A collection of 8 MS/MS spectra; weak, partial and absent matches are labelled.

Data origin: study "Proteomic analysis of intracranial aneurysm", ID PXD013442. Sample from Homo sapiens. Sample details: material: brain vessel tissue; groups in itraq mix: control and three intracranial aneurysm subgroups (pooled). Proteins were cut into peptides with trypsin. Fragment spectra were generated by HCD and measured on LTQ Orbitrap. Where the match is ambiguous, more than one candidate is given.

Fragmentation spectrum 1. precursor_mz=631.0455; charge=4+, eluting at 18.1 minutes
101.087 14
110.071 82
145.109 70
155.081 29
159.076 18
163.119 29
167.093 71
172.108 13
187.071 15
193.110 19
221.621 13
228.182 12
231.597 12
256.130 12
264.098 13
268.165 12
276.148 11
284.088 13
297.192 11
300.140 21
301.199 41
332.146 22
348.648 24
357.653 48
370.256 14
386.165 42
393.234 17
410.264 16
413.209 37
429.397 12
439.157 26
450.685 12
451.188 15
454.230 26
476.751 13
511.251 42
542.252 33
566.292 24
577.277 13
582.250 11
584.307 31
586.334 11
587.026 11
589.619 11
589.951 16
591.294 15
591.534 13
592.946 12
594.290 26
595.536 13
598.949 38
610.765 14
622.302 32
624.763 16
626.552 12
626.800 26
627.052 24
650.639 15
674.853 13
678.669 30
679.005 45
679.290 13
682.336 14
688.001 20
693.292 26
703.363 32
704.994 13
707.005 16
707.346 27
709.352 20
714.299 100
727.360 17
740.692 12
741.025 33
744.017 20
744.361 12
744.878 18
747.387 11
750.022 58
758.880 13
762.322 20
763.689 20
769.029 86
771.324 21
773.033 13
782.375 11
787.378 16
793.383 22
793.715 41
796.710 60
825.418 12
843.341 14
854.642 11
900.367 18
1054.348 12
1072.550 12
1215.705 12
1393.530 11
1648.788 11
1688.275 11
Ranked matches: {"(itraq4)-MHEGDEGPGH(cam)HHK(itraq4)PGLGEGTP": "35%", "other": "65%"}
Peak labels:
- imm H, 110.071
- whole tag, 145.109
- y3-H2O, 256.130
- int. PGL, 268.165
- b1, 276.148
- b4++, 300.140
- b5-H2O++, 348.648
- b5++, 357.653
- b2, 413.209
- int. HEGD, 439.157
- b7++, 450.685
- int. PGLGE, 454.230
- int. PGLGEG, 511.251
- b3, 542.252
- b13+++, 598.949
- b10++, 624.763
- precursor-H2O++++, 626.552
- precursor-NH3++++, 626.800
- precursor-NH3++++ 13C, 627.052
- b16+++, 688.001
- b11++, 693.292
- b17+++, 707.005
- b17+++ 13C, 707.346
- y8-H2O, 709.352
- b5, 714.299
- y8, 727.360
- b18+++, 750.022
- b19+++, 769.029
- b6, 843.341
- b7, 900.367

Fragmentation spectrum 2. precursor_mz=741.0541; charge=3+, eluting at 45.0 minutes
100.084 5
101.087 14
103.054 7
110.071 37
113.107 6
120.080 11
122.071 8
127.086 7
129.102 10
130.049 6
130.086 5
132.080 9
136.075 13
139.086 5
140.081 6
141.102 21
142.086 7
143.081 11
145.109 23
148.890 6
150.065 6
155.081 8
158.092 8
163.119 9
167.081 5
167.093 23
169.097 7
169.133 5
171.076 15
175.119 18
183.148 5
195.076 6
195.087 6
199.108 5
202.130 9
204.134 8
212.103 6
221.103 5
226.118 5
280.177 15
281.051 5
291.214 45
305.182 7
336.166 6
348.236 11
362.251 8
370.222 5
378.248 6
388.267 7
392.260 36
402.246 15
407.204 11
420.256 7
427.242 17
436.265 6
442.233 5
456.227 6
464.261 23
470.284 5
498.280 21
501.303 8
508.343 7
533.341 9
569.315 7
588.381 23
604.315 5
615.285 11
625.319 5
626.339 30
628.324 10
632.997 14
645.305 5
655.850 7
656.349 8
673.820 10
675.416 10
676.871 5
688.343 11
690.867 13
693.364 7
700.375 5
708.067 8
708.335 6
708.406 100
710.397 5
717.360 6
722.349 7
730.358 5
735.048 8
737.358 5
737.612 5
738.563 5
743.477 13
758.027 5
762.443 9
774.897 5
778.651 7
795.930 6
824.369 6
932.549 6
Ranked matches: {"(itraq4)-VYAC(cam)E(cam)VTHQGLSSPVTK(itraq4)": "30%", "other": "70%"}
Peak labels:
- imm H, 110.071
- imm Y, 136.075
- whole tag, 145.109
- y1, 291.214
- y2, 392.260
- y4, 588.381
- b9++, 645.305
- b10++, 673.820
- y5, 675.416
- b11++, 730.358
- precursor-H2O+++, 735.048
- y6, 762.443
- b5, 824.369
- y8, 932.549

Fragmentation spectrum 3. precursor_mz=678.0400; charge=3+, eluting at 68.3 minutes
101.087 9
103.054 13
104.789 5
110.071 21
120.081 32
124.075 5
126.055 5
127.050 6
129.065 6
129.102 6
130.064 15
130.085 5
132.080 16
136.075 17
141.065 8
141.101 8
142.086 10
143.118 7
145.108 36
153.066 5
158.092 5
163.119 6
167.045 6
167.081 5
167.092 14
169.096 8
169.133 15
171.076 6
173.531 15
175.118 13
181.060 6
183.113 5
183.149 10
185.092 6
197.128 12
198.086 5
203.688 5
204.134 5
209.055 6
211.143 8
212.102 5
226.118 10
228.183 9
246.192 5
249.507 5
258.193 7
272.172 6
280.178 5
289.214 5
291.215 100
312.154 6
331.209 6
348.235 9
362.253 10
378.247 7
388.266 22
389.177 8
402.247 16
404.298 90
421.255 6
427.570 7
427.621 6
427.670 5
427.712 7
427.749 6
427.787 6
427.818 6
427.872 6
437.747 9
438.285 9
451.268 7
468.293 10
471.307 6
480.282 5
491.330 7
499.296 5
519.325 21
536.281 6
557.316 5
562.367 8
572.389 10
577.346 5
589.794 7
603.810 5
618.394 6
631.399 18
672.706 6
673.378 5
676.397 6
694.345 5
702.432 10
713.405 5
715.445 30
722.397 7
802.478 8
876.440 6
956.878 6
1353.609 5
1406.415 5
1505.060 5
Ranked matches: {"(itraq4)-LYPIAN(deam)GNNQSPVDIK(itraq4)": "45%", "(itraq4)-LYPIANGNNQSPVDIK(itraq4) isolated at M+1": "30%", "(itraq4)-LYPIANGN(deam)NQSPVDIK(itraq4)": "5%", "other": "20%"}
A deamidated peptide is hard to tell from a heavier isotope of the unmodified one.
Species: Homo sapiens
Peak labels under the best match:
- imm Y, 136.075
- whole tag, 145.108
- b1, 258.193
- y1, 291.215
- int. PVD, 312.154
- y2, 404.298
- b2, 421.255
- y3, 519.325
- y4, 618.394
- b4, 631.399
- b5, 702.432
- y5, 715.445
- y6, 802.478

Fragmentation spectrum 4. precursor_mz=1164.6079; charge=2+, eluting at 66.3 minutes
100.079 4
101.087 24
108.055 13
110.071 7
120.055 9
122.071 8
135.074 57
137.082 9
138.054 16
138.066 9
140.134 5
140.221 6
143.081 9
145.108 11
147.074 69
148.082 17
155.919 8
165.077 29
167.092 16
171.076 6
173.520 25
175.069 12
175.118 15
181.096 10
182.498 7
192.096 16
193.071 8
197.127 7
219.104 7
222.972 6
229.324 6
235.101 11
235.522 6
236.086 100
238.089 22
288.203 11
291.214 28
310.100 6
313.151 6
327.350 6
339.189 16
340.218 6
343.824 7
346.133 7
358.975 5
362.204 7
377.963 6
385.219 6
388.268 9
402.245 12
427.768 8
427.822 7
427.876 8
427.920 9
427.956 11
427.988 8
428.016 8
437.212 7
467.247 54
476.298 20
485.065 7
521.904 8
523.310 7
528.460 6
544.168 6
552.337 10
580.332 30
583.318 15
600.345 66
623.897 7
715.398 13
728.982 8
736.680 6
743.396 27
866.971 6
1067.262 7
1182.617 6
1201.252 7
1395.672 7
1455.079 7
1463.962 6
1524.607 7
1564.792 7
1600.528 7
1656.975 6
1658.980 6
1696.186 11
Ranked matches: {"(itraq4)-H(cam)QLYIDETVNSNIPTNLR": "40%", "other": "60%"}
Peak labels:
- imm H, 110.071
- whole tag, 145.108
- y1, 175.118
- y2, 288.203
- int. PTN, 313.151
- b1, 339.189
- y3-NH3, 385.219
- y3, 402.245
- b2, 467.247
- a3, 552.337
- b3, 580.332
- y5-NH3, 583.318
- y5, 600.345
- a4, 715.398
- b4, 743.396

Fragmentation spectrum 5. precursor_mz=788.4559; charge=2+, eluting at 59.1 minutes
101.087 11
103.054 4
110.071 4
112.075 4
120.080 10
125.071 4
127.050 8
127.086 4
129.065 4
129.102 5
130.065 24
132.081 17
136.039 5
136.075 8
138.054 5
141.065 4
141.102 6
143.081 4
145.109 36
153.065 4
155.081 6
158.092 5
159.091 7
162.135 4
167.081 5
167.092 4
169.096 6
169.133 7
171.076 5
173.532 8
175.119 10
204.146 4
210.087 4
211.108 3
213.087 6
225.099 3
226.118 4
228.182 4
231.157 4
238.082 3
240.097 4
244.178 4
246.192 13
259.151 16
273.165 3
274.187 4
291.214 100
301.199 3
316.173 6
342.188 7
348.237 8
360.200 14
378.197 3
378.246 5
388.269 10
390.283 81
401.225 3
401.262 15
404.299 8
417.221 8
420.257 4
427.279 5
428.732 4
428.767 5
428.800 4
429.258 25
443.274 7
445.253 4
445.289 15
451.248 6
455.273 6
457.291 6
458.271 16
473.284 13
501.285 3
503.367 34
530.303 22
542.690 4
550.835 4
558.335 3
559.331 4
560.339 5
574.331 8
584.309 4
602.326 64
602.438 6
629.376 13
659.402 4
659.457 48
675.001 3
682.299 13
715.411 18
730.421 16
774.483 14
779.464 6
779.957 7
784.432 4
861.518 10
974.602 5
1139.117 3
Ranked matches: {"(itraq4)-NTLELSN(deam)GVIVK(itraq4)": "99%"}
Elemental formula: C64[13C]6H122N16[15N]2O22; Species: Homo sapiens
Peak labels:
- whole tag, 145.109
- a1, 231.157
- b1, 259.151
- y1-NH3, 274.187
- y1, 291.214
- b2-H2O, 342.188
- b2, 360.200
- y2, 390.283
- a3, 445.289
- b3-H2O, 455.273
- b3, 473.284
- y3, 503.367
- a4, 574.331
- b4-H2O, 584.309
- b4, 602.326
- y4, 602.438
- y5, 659.457
- b5, 715.411
- y6, 774.483
- precursor-H2O++, 779.464
- precursor-NH3++, 779.957
- b6-H2O, 784.432
- y7, 861.518
- y8, 974.602

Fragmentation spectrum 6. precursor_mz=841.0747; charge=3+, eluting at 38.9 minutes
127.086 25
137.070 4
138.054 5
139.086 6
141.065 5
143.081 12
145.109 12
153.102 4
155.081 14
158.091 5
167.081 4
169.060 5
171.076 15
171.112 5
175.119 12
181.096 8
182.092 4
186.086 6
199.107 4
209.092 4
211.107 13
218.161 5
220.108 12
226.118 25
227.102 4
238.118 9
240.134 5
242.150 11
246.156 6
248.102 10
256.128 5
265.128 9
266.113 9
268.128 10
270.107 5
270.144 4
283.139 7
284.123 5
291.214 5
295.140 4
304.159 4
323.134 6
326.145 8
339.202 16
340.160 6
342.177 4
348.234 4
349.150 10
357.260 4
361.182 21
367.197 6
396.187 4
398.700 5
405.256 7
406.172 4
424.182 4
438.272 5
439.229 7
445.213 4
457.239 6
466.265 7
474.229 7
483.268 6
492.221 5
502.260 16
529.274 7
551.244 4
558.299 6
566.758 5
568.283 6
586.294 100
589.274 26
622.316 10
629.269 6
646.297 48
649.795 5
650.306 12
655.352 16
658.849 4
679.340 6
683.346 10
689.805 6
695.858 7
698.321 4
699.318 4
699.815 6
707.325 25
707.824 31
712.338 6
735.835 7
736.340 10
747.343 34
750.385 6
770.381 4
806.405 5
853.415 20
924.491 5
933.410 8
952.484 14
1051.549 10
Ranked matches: {"(itraq4)-TGP(ox)P(ox)GPP(ox)GVVGPQGPTGETGPMGER": "70%", "other": "30%"}
Peak labels:
- int. GP-CO, 127.086
- int. GP(ox)-CO, 143.081
- whole tag, 145.109
- int. GP, 155.081
- y1-NH3, 158.091
- int. GP(ox), 171.076
- int. PT-CO, 171.112
- y1, 175.119
- y3++, 181.096
- int. QG, 186.086
- int. PT, 199.107
- int. PP(ox), 211.107
- a1, 218.161
- int. PQ, 226.118
- int. P(ox)P(ox), 227.102
- int. GPT-H2O, 238.118
- b1, 246.156
- int. GPT, 256.128
- int. P(ox)GP, 268.128
- int. P(ox)GV, 270.144
- int. GPQ, 283.139
- int. GP(ox)P(ox), 284.123
- y5++, 295.140
- y2, 304.159
- int. GPQG, 340.160
- y3, 361.182
- int. PP(ox)GV, 367.197
- int. PP(ox)GVV, 466.265
- y4, 492.221
- b4, 529.274
- int. P(ox)P(ox)GPP(ox)G, 551.244
- a5, 558.299
- b5-H2O, 568.283
- b5, 586.294
- y5, 589.274
- y6-NH3, 629.269
- y6, 646.297
- y13-H2O++, 649.795
- a6, 655.352
- b6, 683.346
- y14-H2O++, 698.321
- y14++, 707.325
- y14++ 13C, 707.824
- y15++, 735.835
- y15++ 13C, 736.340
- y7, 747.343
- b8, 853.415
- a9, 924.491
- y9, 933.410
- b9, 952.484
- b10, 1051.549

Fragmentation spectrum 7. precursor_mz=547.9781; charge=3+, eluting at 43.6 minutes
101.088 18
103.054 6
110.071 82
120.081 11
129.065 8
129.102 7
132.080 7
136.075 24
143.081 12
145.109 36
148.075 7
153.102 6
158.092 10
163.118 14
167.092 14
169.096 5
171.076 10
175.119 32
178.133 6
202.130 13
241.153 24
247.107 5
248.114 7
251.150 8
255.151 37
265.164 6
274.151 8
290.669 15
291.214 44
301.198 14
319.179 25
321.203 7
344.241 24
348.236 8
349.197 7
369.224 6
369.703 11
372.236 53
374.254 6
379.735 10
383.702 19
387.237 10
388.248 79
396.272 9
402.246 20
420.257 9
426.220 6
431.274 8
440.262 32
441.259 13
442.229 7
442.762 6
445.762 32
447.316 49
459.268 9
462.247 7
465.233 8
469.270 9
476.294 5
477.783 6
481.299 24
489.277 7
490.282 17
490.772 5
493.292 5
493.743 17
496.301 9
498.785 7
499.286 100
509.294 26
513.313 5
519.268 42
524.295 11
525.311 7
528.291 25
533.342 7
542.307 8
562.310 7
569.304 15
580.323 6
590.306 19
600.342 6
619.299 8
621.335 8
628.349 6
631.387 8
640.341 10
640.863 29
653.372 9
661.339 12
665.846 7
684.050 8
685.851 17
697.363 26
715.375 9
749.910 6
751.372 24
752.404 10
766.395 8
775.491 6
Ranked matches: {"(itraq4)-ELHLDN(deam)NK(itraq4)LTR": "95%"}
Elemental formula: C65[13C]6H120N20[15N]2O22; Species: Homo sapiens
Peak labels:
- imm H, 110.071
- whole tag, 145.109
- y1-NH3, 158.092
- y1, 175.119
- b1, 274.151
- b2-H2O, 369.224
- y5-NH3++, 379.735
- b2, 387.237
- y5++, 388.248
- y6++, 445.762
- a3, 496.301
- b3, 524.295
- precursor-NH3+++, 542.307
- y9++, 628.349
- b5, 752.404
- y5, 775.491

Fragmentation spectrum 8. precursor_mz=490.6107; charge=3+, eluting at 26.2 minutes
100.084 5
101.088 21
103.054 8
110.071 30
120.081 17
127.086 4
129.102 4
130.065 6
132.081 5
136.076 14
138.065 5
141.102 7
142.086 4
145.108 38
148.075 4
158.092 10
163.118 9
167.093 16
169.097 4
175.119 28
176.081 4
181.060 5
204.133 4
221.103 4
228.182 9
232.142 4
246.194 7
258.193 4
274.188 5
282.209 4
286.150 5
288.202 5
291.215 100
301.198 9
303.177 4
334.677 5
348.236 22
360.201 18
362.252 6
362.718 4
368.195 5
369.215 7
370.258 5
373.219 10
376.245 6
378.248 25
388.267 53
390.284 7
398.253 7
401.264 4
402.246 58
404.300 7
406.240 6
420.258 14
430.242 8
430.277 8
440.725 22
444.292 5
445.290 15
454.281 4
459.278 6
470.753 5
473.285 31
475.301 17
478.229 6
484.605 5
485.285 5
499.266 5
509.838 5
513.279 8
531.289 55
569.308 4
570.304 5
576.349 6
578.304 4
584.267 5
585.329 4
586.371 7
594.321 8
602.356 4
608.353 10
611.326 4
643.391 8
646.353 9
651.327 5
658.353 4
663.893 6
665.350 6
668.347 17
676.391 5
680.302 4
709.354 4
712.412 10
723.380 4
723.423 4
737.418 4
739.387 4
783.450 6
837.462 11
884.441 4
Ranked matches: {"(itraq4)-SQLLGSAHEVQR isolated at M+1": "90%"}
Elemental formula: C59[13C]3H105N20[15N]O20; Species: Homo sapiens
Peak labels:
- imm H, 110.071
- whole tag, 145.108
- y1-NH3, 158.092
- y1, 175.119
- b1, 232.142
- y2-NH3, 286.150
- y2, 303.177
- y5++, 334.677
- b2, 360.201
- y3, 402.246
- a3, 445.290
- b3, 473.285
- y4-H2O, 513.279
- y4, 531.289
- b4, 586.371
- b5, 643.391
- y5-NH3, 651.327
- y5, 668.347
- b6-H2O, 712.412
- y6, 739.387
- b7-H2O, 783.450